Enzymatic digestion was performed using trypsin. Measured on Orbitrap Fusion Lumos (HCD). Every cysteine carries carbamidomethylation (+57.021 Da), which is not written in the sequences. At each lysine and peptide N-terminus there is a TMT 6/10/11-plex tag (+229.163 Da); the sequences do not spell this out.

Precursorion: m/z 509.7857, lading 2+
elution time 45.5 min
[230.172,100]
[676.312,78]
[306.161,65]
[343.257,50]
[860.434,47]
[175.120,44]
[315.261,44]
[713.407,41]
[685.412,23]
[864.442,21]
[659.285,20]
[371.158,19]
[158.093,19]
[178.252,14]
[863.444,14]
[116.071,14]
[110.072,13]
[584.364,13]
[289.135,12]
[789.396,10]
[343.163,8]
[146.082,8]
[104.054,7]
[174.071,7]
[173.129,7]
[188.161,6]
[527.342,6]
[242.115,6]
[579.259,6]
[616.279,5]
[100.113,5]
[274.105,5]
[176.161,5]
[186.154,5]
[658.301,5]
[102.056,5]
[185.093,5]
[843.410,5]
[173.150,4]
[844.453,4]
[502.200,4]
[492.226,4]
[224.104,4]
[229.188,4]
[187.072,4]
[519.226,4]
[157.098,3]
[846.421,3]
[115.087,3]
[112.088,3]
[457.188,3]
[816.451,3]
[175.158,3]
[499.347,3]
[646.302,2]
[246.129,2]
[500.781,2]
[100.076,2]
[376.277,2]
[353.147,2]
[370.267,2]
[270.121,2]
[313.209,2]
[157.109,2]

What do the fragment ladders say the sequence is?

At charge 2+, a precursor m/z of 509.7857 gives a neutral mass of 1017.557 Da.

y ions, from the C-terminus, starting at water plus a proton (19.018):
y1 175.120: +156.102 = R
y2 306.161: +131.041 = M
y ion 492.226: +186.065 = possibly W, or A + D, or E + G
y ion 579.259: +87.033 = S
y ion 676.312: +97.053 = P
Gap from the last y ion to MH+: 342.25 = L/I with the terminal +229.16

The b series goes from the N-terminus, and its starting value is a proton (1.007):
b1 343.257: +342.250 = L/I with the terminal +229.16
b3 527.342: +184.085 = possibly P + S
b4 584.364: +57.022 = G
b5 713.407: +129.043 = E
b6 844.453: +131.046 = M
Mass difference, last b ion to MH+ minus H2O: 156.10 = R

Match: LPSGEMR, calculated mass 1017.548 Da. The mass differences alone cannot distinguish L from I.

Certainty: 0.99
Fragment ions: 175.120 [y_1]; 306.161 [y_2]; 492.226 [y_4]; 579.259 [y_5]; 676.312 [y_6]; 343.257 [b_1]; 527.342 [b_3]; 584.364 [b_4]; 713.407 [b_5]; 844.453 [b_6]; 157.109 [y_1-H2O]; 158.093 [y_1-NH3]; 289.135 [y_2-NH3]; 658.301 [y_6-H2O]; 659.285 [y_6-NH3]; 315.261 [a_1]; 499.347 [a_3]; 685.412 [a_5]; 816.451 [a_6]; 500.781 [prec-H2O^2+]; 157.098 [int PS-CO]; 185.093 [int PS]; 187.072 [int GE]; 224.104 [int PSG-H2O]; 242.115 [int PSG]; 274.105 [int SGE]; 371.158 [int PSGE]; 502.200 [int PSGEM]; 102.056 [E immonium]; 104.054 [M immonium]; 112.088 [R-NH3 immonium]; 230.172 [intact tag]